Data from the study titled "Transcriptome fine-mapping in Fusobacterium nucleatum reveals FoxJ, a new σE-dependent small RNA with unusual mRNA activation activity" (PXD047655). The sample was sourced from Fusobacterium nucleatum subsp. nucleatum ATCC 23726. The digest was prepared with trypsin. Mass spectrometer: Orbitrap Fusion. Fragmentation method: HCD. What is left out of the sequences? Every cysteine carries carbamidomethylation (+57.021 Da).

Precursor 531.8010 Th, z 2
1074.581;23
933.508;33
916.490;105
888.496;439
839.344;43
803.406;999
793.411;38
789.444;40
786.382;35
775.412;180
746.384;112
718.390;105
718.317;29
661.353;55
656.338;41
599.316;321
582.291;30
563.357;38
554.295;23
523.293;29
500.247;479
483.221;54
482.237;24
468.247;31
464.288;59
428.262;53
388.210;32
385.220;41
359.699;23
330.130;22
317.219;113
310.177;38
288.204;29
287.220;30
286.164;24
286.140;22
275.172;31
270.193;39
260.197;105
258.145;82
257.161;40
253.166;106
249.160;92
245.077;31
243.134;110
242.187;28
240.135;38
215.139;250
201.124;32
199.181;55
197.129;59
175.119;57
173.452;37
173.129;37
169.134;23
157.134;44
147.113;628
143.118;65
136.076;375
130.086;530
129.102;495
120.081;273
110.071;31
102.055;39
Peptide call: IRDDVFGIK - very high, 99%
Modifications: none | Bonds covered: 7 of 8 | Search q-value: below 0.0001 | Protein's organism: Fusobacterium nucleatum
Identified fragments:
147.113,y1
260.197,y2
317.219,y3
464.288,y4
563.357,y5
793.411,y7
270.193,b2
385.220,b3
500.247,b4
599.316,b5
746.384,b6
803.406,b7
916.490,b8
129.102,y1-H2O
130.086,y1-NH3
242.187,y2-H2O
661.353,y6-NH3
253.166,b2-NH3
482.237,b4-H2O
483.221,b4-NH3
582.291,b5-NH3
786.382,b7-NH3
718.390,a6
775.412,a7
888.496,a8
523.293,precursor-NH3^2
330.130,DDV internal
120.081,F immonium